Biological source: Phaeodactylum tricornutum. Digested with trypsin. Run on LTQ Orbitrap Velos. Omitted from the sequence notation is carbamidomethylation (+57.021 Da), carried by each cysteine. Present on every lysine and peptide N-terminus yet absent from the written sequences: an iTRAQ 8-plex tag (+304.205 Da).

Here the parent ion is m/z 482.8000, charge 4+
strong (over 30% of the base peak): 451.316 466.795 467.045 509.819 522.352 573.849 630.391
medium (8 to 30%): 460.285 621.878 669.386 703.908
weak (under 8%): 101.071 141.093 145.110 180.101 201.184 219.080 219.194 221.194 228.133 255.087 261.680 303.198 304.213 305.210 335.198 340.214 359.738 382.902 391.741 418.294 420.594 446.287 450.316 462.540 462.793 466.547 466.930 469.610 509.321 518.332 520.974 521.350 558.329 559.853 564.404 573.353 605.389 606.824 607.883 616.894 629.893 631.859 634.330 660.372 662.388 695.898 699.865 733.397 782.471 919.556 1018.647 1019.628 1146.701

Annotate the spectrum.
451.316 y(1) +K; 522.352 y(2) +A; 261.680 y(2)^2; 669.386 y(3) +M[Oxidation]; 335.198 y(3)^2; 782.471 y(4) +L; 391.741 y(4)^2; 919.556 b(5); 460.285 b(5)^2; 509.819 b(6)^2 +V; 1146.701 b(7) +Q; 573.849 b(7)^2; 630.391 b(8)^2 +L; 703.908 b(9)^2 +M[Oxidation]; 605.389 y(3)-64; 303.198 y(3)-64^2; 359.738 y(4)-64^2; 621.878 b(8)-17^2; 466.795 parent-64^4; 219.080 int M[Oxidation]A; 228.133 int VQ; 101.071 Q immonium; 305.210 whole tag; 467.045 parent-64^4 iso1

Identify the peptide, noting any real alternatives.
FRPTIVQLM[Oxidation]AK
Conf.: good, 90%

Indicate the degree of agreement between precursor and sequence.
+8.8 ppm, based on a calculated m/z of 482.7957.

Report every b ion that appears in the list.
b5, b6, b7, b8 and b9.